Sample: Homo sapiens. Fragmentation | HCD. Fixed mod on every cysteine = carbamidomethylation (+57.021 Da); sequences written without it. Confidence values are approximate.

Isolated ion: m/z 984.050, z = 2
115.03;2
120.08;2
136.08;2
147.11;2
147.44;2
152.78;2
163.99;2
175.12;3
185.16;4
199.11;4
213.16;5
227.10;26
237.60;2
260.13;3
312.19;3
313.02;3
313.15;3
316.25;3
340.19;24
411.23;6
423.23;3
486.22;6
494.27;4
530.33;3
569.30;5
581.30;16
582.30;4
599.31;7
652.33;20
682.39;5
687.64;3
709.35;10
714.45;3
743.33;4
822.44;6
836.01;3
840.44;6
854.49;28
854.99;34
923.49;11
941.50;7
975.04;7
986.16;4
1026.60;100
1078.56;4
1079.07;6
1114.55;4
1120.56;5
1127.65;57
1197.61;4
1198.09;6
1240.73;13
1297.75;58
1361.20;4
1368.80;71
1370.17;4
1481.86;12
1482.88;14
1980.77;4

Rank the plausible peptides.
* TGTPEIAGLTPSQALEIIR - almost certain

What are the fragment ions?
y1 (175.12), y4 (530.33), y6 (714.45), y9 (1026.60), y10 (1127.65), y11 (1240.73), y12 (1297.75), y13 (1368.80), y14 (1481.86), y16^2 (854.49), b3 (260.13), b5 (486.22), b6 (599.31), b9 (840.44), b10 (941.50), b6-H2O (581.30), b7-H2O (652.33), b8-H2O (709.35), b9-H2O (822.44), b10-H2O (923.49), parent-H2O^2 (975.04), int(TP) (199.11), int(PE) (227.10), int(PEI) (340.19), int(PEIA) (411.23), y16^2+i (854.99)